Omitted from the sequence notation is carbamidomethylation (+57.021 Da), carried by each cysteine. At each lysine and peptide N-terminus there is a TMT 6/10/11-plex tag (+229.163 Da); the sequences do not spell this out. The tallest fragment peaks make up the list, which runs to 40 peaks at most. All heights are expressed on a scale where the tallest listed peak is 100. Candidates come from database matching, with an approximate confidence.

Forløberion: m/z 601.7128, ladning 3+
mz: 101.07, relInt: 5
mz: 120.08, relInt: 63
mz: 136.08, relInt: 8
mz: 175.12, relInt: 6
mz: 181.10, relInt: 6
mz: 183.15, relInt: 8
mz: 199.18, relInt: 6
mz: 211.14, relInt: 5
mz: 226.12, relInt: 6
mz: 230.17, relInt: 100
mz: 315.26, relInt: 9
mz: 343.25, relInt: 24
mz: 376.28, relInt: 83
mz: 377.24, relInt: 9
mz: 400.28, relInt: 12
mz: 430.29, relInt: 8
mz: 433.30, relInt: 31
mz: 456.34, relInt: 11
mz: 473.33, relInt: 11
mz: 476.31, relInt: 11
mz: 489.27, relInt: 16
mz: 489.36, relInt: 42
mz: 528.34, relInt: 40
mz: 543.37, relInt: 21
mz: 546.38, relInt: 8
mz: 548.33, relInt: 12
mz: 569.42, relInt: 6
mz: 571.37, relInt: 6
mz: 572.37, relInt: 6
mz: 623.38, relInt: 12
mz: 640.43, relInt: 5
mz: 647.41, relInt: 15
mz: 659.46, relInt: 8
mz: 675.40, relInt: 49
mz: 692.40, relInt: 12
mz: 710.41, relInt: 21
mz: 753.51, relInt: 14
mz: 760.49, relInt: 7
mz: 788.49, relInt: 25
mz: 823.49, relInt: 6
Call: GIQFLIENGLLK
ID confidence: 0.98
Modified residues: only the fixed ones | Molecular formula: C79[13C]8H145N17[15N]2O21 | Precursor error: +5.2 ppm | Explained intensity: 60% | Bonds covered: 7 of 11
Peaks accounted for: immonium Q (101.07) | immonium F (120.08) | tag ion (230.17) | y1 (376.28) | b2 (400.28) | y2 (489.36) | b3 (528.34) | a4 (647.41) | y4 (659.46) | b4 (675.40) | a5 (760.49) | b5 (788.49)

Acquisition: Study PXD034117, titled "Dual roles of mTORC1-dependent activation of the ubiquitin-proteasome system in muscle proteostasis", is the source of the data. Organism: Mus musculus. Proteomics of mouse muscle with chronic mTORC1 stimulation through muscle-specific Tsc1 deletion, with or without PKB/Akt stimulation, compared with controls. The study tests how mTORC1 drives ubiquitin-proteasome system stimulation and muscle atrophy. The proteins were cleaved with trypsin. Source instrument: Q Exactive HF.